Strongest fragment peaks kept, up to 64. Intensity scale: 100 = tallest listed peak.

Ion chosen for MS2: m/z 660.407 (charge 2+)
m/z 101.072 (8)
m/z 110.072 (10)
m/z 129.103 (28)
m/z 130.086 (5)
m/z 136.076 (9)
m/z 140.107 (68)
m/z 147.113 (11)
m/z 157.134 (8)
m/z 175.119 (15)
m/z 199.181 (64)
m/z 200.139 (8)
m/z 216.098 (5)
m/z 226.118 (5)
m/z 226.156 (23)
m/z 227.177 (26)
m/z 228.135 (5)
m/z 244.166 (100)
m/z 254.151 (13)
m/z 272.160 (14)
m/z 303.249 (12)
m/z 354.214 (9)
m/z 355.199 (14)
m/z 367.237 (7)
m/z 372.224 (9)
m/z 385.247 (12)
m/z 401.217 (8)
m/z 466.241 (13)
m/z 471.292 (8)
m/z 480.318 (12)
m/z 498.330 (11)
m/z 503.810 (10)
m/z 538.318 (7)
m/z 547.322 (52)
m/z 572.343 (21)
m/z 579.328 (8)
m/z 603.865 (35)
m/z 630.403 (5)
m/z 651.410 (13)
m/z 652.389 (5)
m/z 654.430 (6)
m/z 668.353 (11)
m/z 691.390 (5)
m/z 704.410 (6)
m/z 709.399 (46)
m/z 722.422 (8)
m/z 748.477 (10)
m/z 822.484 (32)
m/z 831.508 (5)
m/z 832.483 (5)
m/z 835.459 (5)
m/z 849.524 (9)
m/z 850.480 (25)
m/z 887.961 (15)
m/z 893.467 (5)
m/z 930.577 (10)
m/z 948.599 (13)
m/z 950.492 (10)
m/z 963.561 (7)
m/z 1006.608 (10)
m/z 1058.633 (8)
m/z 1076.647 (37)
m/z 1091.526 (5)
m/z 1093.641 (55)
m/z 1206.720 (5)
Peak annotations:
y1: 147.113
y2: 244.166
y3: 372.224
y4: 471.292
y5: 572.343
y6: 709.399
y6²⁺: 355.199
y7: 822.484
y8: 1006.608
y8²⁺: 503.810
y9: 1093.641
y9²⁺: 547.322
y10: 1206.720
y10²⁺: 603.865
b2: 227.177
b4: 498.330
b6: 748.477
b7: 849.524
b8: 948.599
b9: 1076.647
y1-H2O: 129.103
y1-NH3: 130.086
y2-H2O: 226.156
y3-H2O: 354.214
y6-H2O: 691.390
y9-H2O²⁺: 538.318
b4-H2O: 480.318
b7-H2O: 831.508
b7-NH3: 832.483
b8-H2O: 930.577
b9-H2O: 1058.633
a2: 199.181
parent-H2O²⁺: 651.410
internal-VQ-CO: 200.139
internal-QP: 226.118
internal-VQ: 228.135
internal-SK(+56.03)-H2O: 254.151
internal-SK(+56.03): 272.160
internal-LSK(+56.03)-H2O: 367.237
internal-LSK(+56.03): 385.247
internal-HTVQ: 466.241
imm Q: 101.072
imm H: 110.072
Hits:
1) ILSK(+56.03)LHTVQPK [0.90]
Formula: C61H106N16O16; Share of listed intensity explained: 77%; Cleavages seen: 10 of 10; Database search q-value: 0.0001

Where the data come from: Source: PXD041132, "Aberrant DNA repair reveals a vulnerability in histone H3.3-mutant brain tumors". Sample species: Homo sapiens. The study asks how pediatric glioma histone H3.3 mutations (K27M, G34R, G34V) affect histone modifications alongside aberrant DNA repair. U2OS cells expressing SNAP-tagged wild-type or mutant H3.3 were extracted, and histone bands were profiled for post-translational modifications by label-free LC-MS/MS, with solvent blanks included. Recorded for this sample: strain: U2OS; material: cells (histone gel bands from total extract). Enzymatic digestion was performed using trypsin. MS2 spectra: HCD, acquired on Q Exactive HF.